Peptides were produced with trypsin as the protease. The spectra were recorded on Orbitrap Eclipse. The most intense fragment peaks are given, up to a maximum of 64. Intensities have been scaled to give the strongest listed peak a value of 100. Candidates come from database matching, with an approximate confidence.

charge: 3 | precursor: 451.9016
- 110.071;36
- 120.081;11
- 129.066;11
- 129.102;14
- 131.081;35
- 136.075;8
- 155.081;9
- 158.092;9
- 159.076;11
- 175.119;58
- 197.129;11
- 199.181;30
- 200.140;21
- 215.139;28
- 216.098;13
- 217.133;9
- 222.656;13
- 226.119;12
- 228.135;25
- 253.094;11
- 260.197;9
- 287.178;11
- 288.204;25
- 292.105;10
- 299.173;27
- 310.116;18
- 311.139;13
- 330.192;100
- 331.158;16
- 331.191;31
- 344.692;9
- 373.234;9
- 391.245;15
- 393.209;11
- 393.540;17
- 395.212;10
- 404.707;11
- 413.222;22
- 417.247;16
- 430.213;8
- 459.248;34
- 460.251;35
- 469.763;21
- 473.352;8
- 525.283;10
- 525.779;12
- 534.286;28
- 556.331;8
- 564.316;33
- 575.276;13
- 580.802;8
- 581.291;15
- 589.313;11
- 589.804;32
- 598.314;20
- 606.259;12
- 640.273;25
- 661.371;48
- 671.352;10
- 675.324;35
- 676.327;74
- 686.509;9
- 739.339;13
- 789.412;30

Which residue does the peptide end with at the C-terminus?
R = arginine.

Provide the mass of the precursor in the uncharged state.
From (m/z − 1.00728) × 3 we get 1352.683 Da.

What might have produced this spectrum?
SAQELHDELRR (confidence 99%)

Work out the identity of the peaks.
110.07 → Imm-H
131.08 → a2
158.09 → y1-NH3
159.08 → b2
175.12 → y1
222.66 → y3^2+
287.18 → y4^2+
344.69 → y5^2+
404.71 → y6-NH3^2+
413.22 → y6^2+
469.76 → y7^2+
525.28 → y8-H2O^2+
534.29 → y8^2+
581.29 → b10-H2O^2+
589.31 → y9-H2O^2+
589.80 → y9-NH3^2+
598.31 → y9^2+
671.35 → y5-NH3

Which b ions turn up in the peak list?
b2.